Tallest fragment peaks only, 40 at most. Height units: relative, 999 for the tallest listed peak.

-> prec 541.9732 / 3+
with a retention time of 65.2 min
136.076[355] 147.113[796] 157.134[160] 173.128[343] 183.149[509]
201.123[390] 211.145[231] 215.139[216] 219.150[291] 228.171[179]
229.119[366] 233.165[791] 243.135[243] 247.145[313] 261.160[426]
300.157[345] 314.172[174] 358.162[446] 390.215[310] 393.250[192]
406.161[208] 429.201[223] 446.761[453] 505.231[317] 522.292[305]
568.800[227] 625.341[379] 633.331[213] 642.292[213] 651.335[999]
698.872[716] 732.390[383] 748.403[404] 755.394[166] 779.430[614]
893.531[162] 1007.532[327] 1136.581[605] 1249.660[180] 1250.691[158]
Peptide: KVFIEDLKEEFVK
Posterior probability: 99%
Modifications: none; Mass error: +3.6 ppm; Share of listed intensity explained: 80%; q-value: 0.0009; Residues the ladder does not order: F11-V12
Ion assignments: y5 at 651.34, y1 at 147.11, internal FI-CO at 233.17, y11^2 at 698.87, y6 at 779.43, y9 at 1136.58, y7^2 at 446.76, internal IED at 358.16, internal FI at 261.16, y12^2 at 748.40, internal DL-CO at 201.12, b6 at 732.39, y10^2 at 625.34, internal DL at 229.12, y8 at 1007.53, internal FIED at 505.23, internal VF at 247.15, y6^2 at 390.22, y4 at 522.29, internal VF-CO at 219.15, internal IE at 243.14, b2-NH3 at 211.15, y9^2 at 568.80, internal IE-CO at 215.14, y5-H2O at 633.33, internal EEF at 406.16, y3 at 393.25, y10 at 1249.66, b2 at 228.17

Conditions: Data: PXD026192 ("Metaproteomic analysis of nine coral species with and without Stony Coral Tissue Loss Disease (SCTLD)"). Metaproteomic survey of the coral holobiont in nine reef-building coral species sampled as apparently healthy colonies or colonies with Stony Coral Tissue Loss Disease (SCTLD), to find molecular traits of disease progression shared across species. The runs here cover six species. Recorded for this sample: organism: Pseudodiploria strigosa; material: coral nubbin (tissue with skeleton). The digest was prepared with trypsin. These spectra were measured on Orbitrap Fusion Lumos.